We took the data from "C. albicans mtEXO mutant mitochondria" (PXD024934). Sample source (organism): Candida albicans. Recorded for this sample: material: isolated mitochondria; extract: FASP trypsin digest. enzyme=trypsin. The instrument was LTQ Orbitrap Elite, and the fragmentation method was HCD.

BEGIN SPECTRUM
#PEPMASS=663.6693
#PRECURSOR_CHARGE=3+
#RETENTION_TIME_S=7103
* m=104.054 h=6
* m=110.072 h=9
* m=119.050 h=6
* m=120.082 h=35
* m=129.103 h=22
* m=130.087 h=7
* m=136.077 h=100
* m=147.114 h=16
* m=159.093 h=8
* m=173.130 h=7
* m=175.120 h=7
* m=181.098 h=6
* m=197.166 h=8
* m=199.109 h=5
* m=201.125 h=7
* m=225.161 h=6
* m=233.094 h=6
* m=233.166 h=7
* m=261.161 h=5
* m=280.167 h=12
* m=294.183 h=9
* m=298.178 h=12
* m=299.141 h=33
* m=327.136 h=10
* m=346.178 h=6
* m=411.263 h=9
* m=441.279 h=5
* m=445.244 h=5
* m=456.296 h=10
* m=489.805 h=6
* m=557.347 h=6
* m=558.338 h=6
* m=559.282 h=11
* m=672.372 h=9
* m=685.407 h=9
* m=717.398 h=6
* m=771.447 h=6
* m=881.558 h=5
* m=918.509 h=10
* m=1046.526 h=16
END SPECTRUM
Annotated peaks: y1 147.114 | y2 294.183 | y8 1046.526 | b2 327.136 | y1-H2O 129.103 | y1-NH3 130.087 | a2 299.141 | internal LF-CO 233.166 | internal LF 261.161 | imm. F 120.082 | imm. Y 136.077
ID: YYLFNNKPLTDYYFK
Certainty: 0.90
PTMs: none
Elemental formula: C99H133N19O25
Theoretical neutral mass: 1987.9720 Da
Precursor mass error: +7.1 ppm
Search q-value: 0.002
Protein's organism: Candida albicans
Residues whose order the peaks leave open: L3-K7, P8-Y13